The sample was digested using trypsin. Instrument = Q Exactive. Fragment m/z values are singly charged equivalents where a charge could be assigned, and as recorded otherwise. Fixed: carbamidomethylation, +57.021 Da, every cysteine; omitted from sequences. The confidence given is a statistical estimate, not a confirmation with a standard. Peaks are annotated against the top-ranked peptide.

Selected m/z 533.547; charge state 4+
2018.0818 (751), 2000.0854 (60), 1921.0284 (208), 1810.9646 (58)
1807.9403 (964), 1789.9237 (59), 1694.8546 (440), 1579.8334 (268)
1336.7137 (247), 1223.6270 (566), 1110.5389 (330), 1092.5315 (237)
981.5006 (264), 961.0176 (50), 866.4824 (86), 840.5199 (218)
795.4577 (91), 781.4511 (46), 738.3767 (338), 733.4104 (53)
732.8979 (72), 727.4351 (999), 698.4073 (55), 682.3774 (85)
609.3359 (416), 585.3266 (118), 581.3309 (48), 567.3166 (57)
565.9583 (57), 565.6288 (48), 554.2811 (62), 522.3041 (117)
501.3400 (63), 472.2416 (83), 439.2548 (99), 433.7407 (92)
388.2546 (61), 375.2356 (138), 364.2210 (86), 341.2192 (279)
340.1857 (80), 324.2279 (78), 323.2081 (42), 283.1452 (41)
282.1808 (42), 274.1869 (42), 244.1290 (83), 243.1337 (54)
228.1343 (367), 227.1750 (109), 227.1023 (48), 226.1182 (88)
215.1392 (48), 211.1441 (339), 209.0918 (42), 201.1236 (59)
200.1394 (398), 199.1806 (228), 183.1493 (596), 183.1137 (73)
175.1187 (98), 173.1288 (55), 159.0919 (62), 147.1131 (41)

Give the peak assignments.
- y1, 175.1187
- y2, 274.1869
- y3, 375.2356
- y4, 522.3041
- y5, 609.3359
- y6, 738.3767
- y7++, 433.7407
- y8, 981.5006
- y9, 1110.5389
- y10, 1223.6270
- y11, 1336.7137
- y13, 1579.8334
- y14, 1694.8546
- y14+++, 565.6288
- y15, 1807.9403
- y16, 1921.0284
- y16++, 961.0176
- y17, 2018.0818
- b2, 211.1441
- b3, 324.2279
- b7, 795.4577
- y9-H2O, 1092.5315
- y15-H2O, 1789.9237
- y17-H2O, 2000.0854
- a2, 183.1493
- internal-TV-CO, 173.1288
- internal-TV-H2O, 183.1137
- internal-II-CO, 199.1806
- internal-TV, 201.1236
- internal-IE-CO, 215.1392
- internal-II, 227.1750
- internal-IE, 243.1337
- internal-DK, 244.1290
- internal-PIID, 439.2548
- internal-IDDK, 472.2416
- internal-PIIDD, 554.2811
- internal-PIIDDK, 682.3774
- y14+++ isotope, 565.9583

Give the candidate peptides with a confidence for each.
LPIIDDKLIEDKESFTVR [0.99]

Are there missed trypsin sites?
Total missed: 2 (after K7 and K12).

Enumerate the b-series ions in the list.
b2, b3 and b7.